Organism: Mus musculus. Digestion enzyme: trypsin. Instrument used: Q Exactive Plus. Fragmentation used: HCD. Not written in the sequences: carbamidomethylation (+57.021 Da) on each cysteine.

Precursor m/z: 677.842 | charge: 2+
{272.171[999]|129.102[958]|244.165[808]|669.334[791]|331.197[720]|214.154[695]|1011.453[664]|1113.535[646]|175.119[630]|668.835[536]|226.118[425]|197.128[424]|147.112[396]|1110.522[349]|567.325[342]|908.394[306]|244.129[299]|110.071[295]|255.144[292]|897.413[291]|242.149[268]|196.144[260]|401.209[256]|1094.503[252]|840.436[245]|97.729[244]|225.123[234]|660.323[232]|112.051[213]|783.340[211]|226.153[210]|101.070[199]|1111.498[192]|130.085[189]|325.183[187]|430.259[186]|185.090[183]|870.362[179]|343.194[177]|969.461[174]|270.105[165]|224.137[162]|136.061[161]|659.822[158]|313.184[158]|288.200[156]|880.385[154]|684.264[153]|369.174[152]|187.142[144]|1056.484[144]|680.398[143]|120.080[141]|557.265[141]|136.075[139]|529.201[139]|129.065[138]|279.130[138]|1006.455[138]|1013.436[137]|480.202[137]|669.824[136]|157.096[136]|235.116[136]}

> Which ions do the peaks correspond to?
147.112 [y1] | 244.165 [y2] | 331.197 [y3] | 430.259 [y4] | 567.325 [y5] | 680.398 [y6] | 840.436 [y7] | 1113.535 [y10] | 557.265 [y10^2] | 242.149 [b2] | 129.102 [y1-H2O] | 130.085 [y1-NH3] | 226.153 [y2-H2O] | 313.184 [y3-H2O] | 224.137 [b2-H2O] | 225.123 [b2-NH3] | 369.174 [b4-NH3] | 908.394 [b8-NH3] | 1094.503 [b10-NH3] | 101.070 [a1] | 214.154 [a2] | 668.835 [precursor-H2O^2] | 669.334 [precursor-NH3^2] | 157.096 [int SP-CO] | 185.090 [int SP] | 110.071 [imm(H)]

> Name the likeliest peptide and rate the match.
QLGSECLHVSPK (99%)

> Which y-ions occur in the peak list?
y1, y2, y3, y4, y5, y6, y7 and y10.